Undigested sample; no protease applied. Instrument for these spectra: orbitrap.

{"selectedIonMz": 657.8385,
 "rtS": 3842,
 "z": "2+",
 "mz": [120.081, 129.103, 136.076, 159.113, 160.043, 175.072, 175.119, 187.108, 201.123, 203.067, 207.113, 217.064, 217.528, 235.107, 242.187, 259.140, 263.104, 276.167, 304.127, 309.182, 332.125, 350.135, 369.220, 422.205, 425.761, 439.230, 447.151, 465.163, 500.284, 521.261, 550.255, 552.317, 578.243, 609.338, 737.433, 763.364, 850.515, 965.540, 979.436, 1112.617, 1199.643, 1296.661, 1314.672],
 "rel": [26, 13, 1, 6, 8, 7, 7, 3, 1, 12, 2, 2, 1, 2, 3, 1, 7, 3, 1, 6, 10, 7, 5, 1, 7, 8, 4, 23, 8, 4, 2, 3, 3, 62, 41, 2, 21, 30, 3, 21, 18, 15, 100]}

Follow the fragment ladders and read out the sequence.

In neutral form, the 2+ precursor at m/z 657.8385 has a mass of 1313.662 Da.

We read the y series from the C-terminus, starting from water plus a proton (19.018):
y1 175.119: +156.101 = R
y2 276.167: +101.048 = T
y3 439.230: +163.063 = Y
y4 552.317: +113.087 = L/I
y5 609.338: +57.021 = G
y6 737.433: +128.095 = K
y7 850.515: +113.082 = L/I
y8 965.540: +115.025 = D
y9 1112.617: +147.077 = F
y10 1199.643: +87.026 = S
What remains between the final y ion and the whole peptide (MH+)? 115.03 = D

b series, read from the N-terminus, beginning at a proton (1.007):
b2 203.067: +202.060 = a gap consistent with A + M, or C + V, or D + S
b3 350.135: +147.068 = F
b4 465.163: +115.028 = D
b5 578.243: +113.080 = L/I
b7 763.364: +185.121 = a gap consistent with G + K

The matched sequence, DSFDLKGIYTR, has a theoretical mass of 1313.662 Da. The mass differences alone cannot distinguish L from I.

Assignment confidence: 0.99
Peak assignments:
  1314.672 precursor+
  609.338 y5+
  737.433 y6+
  965.540 y8+
  120.081 Imm-F
  465.163 b4+
  1112.617 y9+
  850.515 y7+
  1199.643 y10+
  203.067 b2+
  332.125 b3-H2O+
  439.230 y3+
  263.104 internal FD
  425.761 y7++
  175.072 a2+
  175.119 y1+
  350.135 b3+
  369.220 y6++
  447.151 b4-H2O+
  552.317 y4+
  578.243 b5+
  242.187 internal LK
  276.167 y2+
  763.364 b7+
  550.255 a5+
  235.107 internal SF
  207.113 internal SF-CO
  422.205 y3-NH3+
  259.140 y2-NH3+
  136.076 Imm-Y